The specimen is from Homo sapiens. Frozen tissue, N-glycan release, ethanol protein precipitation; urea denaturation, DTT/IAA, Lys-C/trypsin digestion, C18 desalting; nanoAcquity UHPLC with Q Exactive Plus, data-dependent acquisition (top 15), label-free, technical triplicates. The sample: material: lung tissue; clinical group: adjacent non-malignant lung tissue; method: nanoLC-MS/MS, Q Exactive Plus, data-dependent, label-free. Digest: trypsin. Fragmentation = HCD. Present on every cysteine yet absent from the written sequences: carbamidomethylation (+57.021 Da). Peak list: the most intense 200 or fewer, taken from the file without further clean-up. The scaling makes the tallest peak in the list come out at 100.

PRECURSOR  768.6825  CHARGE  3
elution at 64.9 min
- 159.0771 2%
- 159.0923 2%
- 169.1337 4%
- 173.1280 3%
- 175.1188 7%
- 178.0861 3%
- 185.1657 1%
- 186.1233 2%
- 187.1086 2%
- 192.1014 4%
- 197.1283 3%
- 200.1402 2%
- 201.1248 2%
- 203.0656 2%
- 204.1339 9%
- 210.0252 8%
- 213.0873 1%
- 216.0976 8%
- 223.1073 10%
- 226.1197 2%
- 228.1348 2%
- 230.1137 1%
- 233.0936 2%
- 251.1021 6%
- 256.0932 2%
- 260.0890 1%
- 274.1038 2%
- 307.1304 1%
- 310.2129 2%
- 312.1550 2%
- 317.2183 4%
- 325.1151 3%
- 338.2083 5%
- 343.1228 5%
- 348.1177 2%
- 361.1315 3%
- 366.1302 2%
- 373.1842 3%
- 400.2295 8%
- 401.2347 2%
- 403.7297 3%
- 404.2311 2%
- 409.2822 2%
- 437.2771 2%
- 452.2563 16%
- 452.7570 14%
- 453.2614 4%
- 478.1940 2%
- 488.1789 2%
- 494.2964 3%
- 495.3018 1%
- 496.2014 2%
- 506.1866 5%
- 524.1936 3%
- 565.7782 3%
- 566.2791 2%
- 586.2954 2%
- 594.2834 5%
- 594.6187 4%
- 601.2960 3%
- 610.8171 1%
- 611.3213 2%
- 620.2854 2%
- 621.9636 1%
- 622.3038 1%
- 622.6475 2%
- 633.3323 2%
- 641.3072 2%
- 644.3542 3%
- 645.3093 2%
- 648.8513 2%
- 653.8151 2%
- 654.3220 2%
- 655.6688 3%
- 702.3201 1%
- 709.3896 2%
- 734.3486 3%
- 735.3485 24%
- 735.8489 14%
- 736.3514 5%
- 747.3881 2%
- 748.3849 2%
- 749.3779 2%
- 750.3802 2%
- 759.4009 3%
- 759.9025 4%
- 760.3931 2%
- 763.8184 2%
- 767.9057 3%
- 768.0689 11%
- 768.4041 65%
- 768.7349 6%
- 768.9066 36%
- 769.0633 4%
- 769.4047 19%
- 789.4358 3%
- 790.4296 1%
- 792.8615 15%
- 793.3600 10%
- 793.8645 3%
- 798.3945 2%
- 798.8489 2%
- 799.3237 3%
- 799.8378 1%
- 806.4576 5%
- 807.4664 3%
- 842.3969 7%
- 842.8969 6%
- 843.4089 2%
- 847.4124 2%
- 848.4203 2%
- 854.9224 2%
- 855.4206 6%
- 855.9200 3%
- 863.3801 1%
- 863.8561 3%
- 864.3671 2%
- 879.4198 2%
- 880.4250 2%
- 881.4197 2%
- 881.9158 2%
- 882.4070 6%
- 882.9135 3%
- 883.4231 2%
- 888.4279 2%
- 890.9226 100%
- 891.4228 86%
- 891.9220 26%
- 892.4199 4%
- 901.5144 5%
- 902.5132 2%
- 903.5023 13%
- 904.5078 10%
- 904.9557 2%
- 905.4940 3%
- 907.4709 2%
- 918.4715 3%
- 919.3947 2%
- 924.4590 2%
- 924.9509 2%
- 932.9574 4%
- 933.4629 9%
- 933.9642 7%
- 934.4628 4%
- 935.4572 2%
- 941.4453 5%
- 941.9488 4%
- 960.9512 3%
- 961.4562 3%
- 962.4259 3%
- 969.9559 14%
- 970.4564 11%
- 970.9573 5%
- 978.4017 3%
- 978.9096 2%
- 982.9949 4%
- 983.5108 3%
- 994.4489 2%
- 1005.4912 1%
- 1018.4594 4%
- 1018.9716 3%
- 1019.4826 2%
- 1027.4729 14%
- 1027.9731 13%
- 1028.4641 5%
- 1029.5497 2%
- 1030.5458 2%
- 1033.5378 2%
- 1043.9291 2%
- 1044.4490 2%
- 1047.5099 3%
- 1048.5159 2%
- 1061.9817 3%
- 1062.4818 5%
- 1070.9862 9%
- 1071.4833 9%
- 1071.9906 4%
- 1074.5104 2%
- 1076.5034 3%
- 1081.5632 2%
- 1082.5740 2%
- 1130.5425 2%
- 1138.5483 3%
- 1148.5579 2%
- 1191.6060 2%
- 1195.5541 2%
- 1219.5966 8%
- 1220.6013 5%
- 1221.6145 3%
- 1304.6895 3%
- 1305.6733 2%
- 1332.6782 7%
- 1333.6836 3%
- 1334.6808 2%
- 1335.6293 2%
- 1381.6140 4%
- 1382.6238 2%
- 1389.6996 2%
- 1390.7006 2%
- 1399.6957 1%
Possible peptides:
1. YSDGTPVN[Deamidated]YTNWYRGEPAGR	almost certain, 99%
Modified residues: deamidation on N8 | Elemental formula: C102H142N28O34 | Theoretical neutral mass: 2303.0243 Da | Precursor mass error: +0.6 ppm | Share of listed intensity explained: 49% | Backbone bonds with an ion: 12 of 19 | Residues the ladder does not order: T10-R14, G15-E16, P17-G19
Assigned peaks:
- GT internal, 159.0771
- W immonium, 159.0923
- PV-CO internal, 169.1337
- y1, 175.1188
- PV internal, 197.1283
- SD internal, 203.0656
- TN internal, 216.0976
- a2, 223.1073
- PAG internal, 226.1197
- b2-H2O, 233.0936
- b2, 251.1021
- DGT-H2O internal, 256.0932
- SDG internal, 260.0890
- DGT internal, 274.1038
- PVN[Deamidated] internal, 312.1550
- b3-H2O, 348.1177
- b3, 366.1302
- y4, 400.2295
- y4 13C, 401.2347
- a5, 496.2014
- b5-H2O, 506.1866
- b5, 524.1936
- y6, 586.2954
- y10-H2O(2+), 594.2834
- y11-NH3(2+), 645.3093
- y11(2+), 653.8151
- y11(2+) 13C, 654.3220
- y12(2+), 735.3485
- y12(2+) 13C, 735.8489
- y12(2+) 13C2, 736.3514
- y13(2+), 792.8615
- y13(2+) 13C, 793.3600
- y13(2+) 13C2, 793.8645
- y14(2+), 842.3969
- y14(2+) 13C, 842.8969
- y15-H2O(2+), 881.9158
- y15-NH3(2+), 882.4070
- y15-NH3(2+) 13C, 882.9135
- y15-NH3(2+) 13C2, 883.4231
- y8-NH3, 888.4279
- y15(2+), 890.9226
- y15(2+) 13C, 891.4228
- y15(2+) 13C2, 891.9220
- y15(2+) 13C3, 892.4199
- y16(2+), 941.4453
- y16(2+) 13C, 941.9488
- y17-H2O(2+), 960.9512
- y17-H2O(2+) 13C, 961.4562
- y17(2+), 969.9559
- y17(2+) 13C, 970.4564
- y17(2+) 13C2, 970.9573
- y18-H2O(2+), 1018.4594
- y18(2+), 1027.4729
- y18(2+) 13C, 1027.9731
- y19-H2O(2+), 1061.9817
- y19-H2O(2+) 13C, 1062.4818
- y19(2+), 1070.9862
- y19(2+) 13C, 1071.4833
- y19(2+) 13C2, 1071.9906
- y9-NH3, 1074.5104